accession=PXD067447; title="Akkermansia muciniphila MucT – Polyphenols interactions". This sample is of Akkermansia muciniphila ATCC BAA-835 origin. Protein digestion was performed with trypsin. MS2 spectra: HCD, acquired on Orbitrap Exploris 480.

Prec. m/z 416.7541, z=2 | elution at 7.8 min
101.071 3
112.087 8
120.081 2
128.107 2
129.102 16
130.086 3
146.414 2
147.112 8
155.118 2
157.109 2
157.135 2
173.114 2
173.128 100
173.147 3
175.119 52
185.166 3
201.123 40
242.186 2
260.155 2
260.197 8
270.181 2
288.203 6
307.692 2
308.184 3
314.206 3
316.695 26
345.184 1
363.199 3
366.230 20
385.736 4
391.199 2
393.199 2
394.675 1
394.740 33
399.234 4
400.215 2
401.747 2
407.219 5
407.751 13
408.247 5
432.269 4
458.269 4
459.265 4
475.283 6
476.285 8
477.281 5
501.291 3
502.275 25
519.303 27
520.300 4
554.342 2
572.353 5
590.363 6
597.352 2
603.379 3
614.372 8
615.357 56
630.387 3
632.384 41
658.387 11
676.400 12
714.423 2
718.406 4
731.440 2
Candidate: TVISTRR
Estimated confidence: very strong
Formula: C34H65N13O11; Monoisotopic mass: 831.4926 Da; Precursor mass error: +1.2 ppm; Share of listed intensity explained: 70%; Protein's organism: Akkermansia muciniphila; Measured neutral mass: 831.494 Da
Fragment matches:
| m/z | ion |
|---|---|
| 173.128 | a2 |
| 615.357 | y5-17 |
| 175.119 | y1 |
| 632.384 | y5 |
| 201.123 | b2 |
| 519.303 | y4 |
| 316.695 | y5(2+) |
| 502.275 | y4-17 |
| 366.230 | y6(2+) |
| 407.751 | parent-18(2+) |
| 658.387 | b6 |
| 614.372 | y5-18 |
| 112.087 | imm. R-17 |
| 432.269 | y3 |
| 458.269 | int(ISTR) |
| 501.291 | y4-18 |
| 308.184 | y5-17(2+) |
| 314.206 | b3 |
| 714.423 | y6-17 |
| 157.109 | y1-18 |
| 260.155 | y4(2+) |
| 307.692 | y5-18(2+) |